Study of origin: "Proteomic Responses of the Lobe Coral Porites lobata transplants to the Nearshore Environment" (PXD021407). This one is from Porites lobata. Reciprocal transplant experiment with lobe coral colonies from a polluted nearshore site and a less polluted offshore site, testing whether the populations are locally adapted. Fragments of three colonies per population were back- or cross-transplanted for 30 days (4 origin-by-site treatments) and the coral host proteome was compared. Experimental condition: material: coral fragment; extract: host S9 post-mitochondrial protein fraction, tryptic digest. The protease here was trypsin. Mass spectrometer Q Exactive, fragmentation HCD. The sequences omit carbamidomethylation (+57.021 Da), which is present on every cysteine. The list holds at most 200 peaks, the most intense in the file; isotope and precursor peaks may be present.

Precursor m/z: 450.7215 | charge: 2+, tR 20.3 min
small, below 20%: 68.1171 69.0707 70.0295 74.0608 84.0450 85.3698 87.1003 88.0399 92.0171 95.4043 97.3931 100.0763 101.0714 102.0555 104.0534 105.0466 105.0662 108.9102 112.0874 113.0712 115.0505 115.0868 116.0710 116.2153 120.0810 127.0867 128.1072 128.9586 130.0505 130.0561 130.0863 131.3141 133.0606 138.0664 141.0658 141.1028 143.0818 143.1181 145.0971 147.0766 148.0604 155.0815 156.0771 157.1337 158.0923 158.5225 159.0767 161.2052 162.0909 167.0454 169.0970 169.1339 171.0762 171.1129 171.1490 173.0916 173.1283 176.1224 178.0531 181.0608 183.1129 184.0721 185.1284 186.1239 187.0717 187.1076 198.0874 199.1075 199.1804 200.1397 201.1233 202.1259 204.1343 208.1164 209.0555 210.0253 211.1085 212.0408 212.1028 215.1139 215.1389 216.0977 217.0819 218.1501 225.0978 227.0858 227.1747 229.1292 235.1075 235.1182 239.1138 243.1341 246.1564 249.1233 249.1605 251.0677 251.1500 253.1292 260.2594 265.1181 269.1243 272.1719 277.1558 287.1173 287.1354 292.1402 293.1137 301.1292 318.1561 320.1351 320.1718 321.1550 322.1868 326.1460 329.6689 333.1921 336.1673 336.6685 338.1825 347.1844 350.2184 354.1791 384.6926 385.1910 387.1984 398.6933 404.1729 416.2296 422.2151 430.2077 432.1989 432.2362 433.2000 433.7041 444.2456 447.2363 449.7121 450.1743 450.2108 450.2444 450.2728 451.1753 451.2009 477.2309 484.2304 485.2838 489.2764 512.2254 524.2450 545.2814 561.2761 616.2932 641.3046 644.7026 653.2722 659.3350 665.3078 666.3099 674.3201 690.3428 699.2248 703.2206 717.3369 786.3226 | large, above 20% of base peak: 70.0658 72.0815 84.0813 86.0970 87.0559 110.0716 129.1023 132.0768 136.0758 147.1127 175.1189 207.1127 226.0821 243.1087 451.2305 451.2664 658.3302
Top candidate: NQPNNWK
Posterior probability: 99%
Chemical formula: C39H57N13O12 | Precursor error: +3.9 ppm | Cleavages seen: 5 of 6 | Measured neutral mass: 899.428 Da | Order not fixed by the main ion series: N1-Q2
Fragment matches: {"70.0658": "P immonium", "84.0450": "Q-NH3 immonium", "84.0813": "K-NH3 immonium", "87.0559": "a1", "101.0714": "Q immonium", "129.1023": "y1-H2O", "130.0863": "y1-NH3", "147.1127": "y1", "215.1139": "a2", "225.0978": "b2-H2O", "226.0821": "b2-NH3", "227.0858": "b2-NH3+i", "243.1087": "b2", "321.1550": "y5-NH3(2+)", "326.1460": "PNN internal", "329.6689": "y5(2+)", "333.1921": "y2", "430.2077": "y3-NH3", "447.2363": "y3", "512.2254": "PNNW internal", "561.2761": "y4", "641.3046": "y5-NH3", "658.3302": "y5", "659.3350": "y5+i"}